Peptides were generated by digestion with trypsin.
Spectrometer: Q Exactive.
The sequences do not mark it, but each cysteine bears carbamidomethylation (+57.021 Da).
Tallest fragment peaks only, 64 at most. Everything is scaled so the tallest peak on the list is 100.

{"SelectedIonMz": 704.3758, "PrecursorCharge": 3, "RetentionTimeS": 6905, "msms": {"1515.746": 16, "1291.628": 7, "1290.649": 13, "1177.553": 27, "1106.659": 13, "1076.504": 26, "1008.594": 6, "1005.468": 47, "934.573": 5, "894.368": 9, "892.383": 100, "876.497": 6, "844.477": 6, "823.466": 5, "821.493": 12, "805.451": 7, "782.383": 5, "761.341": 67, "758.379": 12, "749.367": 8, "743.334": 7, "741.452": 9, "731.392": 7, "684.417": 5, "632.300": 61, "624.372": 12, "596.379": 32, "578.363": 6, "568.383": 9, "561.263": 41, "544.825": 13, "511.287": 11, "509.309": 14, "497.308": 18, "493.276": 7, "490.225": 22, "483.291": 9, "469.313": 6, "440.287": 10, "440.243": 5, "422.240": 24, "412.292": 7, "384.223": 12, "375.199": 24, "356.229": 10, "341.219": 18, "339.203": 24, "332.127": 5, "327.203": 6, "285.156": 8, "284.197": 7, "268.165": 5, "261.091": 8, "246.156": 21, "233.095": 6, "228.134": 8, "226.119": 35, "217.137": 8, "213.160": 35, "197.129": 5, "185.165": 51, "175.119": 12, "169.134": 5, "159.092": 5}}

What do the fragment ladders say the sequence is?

From precursor m/z 704.3758 and charge 3+, the neutral mass comes to 2110.106 Da.

Stepping through the y ions from the C-terminus, beginning from water plus a proton (19.018):
y1 175.119: +156.101 = R
y2 246.156: +71.037 = A
y3 375.199: +129.043 = E
y4 490.225: +115.026 = D
y5 561.263: +71.038 = A
y6 632.300: +71.037 = A
y7 761.341: +129.041 = E
y8 892.383: +131.042 = M
y9 1005.468: +113.085 = L/I
y10 1076.504: +71.036 = A
y11 1177.553: +101.049 = T
y 1515.746: +338.193 = residues not identified by this step
Step from the final y ion to the whole peptide (MH+): 595.37 = residues not identified by this step

The b-ion series, read from the N-terminus, with a start of 1.007 (one proton):
b2 213.160: +212.153 = maybe L/I + V; order not shown
b3 284.197: +71.037 = A
b4 341.219: +57.022 = G
b5 440.287: +99.068 = V
b6 497.308: +57.021 = G
b7 596.379: +99.071 = V
b9 821.493: +225.114 = maybe P + Q; order not shown
b10 934.573: +113.080 = L/I
b12 1106.659: +172.086 = maybe A + T; order not shown

Result: [212.153]AGVGV[225.114]LTALMEAADEAR, incomplete where a mass is shown. Mass does not tell L from I, so L stands for either.

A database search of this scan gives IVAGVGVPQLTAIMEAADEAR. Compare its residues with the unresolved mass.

Gap 212.153 -> IV (212.152)
Gap 225.114 -> PQ (225.111)
Its calculated mass is 2110.109 Da, and the precursor gives 2110.106.

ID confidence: 0.99
Assignments: int. VP-CO (169.134); y1 (175.119); a2 (185.165); int. VP (197.129); b2 (213.160); int. PQ (226.119); int. VAG (228.134); int. ME-CO (233.095); y2 (246.156); int. ME (261.091); b3 (284.197); int. AGVG (285.156); int. VAGV (327.203); int. MEA (332.127); int. PQL (339.203); b4 (341.219); y3 (375.199); a5 (412.292); b5 (440.287); a6 (469.313); y4 (490.225); b6 (497.308); int. PQLTA (511.287); y5 (561.263); a7 (568.383); b7-H2O (578.363); b7 (596.379); int. PQLTAI (624.372); y6 (632.300); y7-H2O (743.334); y14-H2O++ (749.367); y14++ (758.379); y7 (761.341); b9 (821.493); y8 (892.383); b10 (934.573); y9 (1005.468); y10 (1076.504); b12 (1106.659); y11 (1177.553); y14 (1515.746)